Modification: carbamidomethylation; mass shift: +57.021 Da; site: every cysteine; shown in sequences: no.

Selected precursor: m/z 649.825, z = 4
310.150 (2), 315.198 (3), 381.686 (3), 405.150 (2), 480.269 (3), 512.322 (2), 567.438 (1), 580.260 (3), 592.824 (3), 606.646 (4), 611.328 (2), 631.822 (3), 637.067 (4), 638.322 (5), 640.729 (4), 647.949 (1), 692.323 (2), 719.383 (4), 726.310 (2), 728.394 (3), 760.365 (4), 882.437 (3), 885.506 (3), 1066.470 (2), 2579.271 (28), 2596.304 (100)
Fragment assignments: [(728.394, "y6"), (719.383, "y12^2"), (381.686, "b7^2"), (580.260, "b11^2")]
Likeliest peptide: GGYRGDRPQGDRPQGDRPQQTVR
Reliability: 60%
Measured neutral mass: 2595.271 Da

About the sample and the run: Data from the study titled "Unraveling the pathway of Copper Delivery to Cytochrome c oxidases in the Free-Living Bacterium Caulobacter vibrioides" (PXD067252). The sample was sourced from Caulobacter vibrioides NA1000. Experimental condition: strain: NA1000; material: whole cells. Protein digestion was performed with trypsin. Data were collected on timsTOF Pro.